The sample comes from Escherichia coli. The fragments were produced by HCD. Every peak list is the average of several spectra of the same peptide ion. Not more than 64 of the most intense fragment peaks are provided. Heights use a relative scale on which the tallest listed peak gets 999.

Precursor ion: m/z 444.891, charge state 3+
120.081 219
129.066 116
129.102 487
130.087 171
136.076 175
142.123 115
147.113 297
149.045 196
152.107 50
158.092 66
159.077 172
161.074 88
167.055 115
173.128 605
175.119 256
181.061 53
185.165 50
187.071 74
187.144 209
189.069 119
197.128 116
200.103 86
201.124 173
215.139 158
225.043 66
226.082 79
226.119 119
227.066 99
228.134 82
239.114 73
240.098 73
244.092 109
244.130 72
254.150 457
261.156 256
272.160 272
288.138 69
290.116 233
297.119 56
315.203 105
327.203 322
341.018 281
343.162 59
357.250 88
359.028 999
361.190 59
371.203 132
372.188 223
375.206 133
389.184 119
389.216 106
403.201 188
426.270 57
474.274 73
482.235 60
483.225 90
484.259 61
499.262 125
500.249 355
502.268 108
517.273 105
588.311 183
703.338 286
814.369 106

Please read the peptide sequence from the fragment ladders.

Precursor at m/z 444.891 and 3+, hence neutral mass 1331.651 Da.

y ions: C-terminus first, starting mass water plus a proton (19.018):
y1 147.113: +128.095 = K
y2 261.156: +114.043 = N
y3 389.216: +128.060 = Q
y4 517.273: +128.057 = Q
y5 588.311: +71.038 = A
y6 703.338: +115.027 = D
Mass difference, last y ion to MH+: 629.32 = unidentified residues

b ions, from the N-terminus, starting at a proton (1.007):
b2 215.139: +214.132 = a gap that could be L/I + T
b3 272.160: +57.021 = G
b4 403.201: +131.041 = M
b5 502.268: +99.067 = V

The complement of y 703.338 lies 128.06 from b 502.268: Q

Combined: {214.132}GMVQDAQQNK. These steps give only the mass of each gap.

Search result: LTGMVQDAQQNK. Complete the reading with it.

Gap 214.132 -> LT (214.132)
The whole peptide comes to 1331.650 Da, against 1331.651 measured.

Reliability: secure
Peaks accounted for: 129.102 (y1-H2O), 130.087 (y1-NH3), 147.113 (y1), 187.144 (a2), 197.128 (b2-H2O), 215.139 (b2), 244.130 (y2-NH3), 254.150 (b3-H2O), 261.156 (y2), 272.160 (b3), 288.138 (int(GMV)), 290.116 (int(TGM)), 343.162 (int(VQD)), 371.203 (y3-H2O), 372.188 (y3-NH3), 375.206 (a4), 389.184 (int(TGMV)), 389.216 (y3), 403.201 (b4), 474.274 (a5), 484.259 (b5-H2O), 499.262 (y4-H2O), 500.249 (y4-NH3), 502.268 (b5), 517.273 (y4), 588.311 (y5), 703.338 (y6), 814.369 (y7-NH3)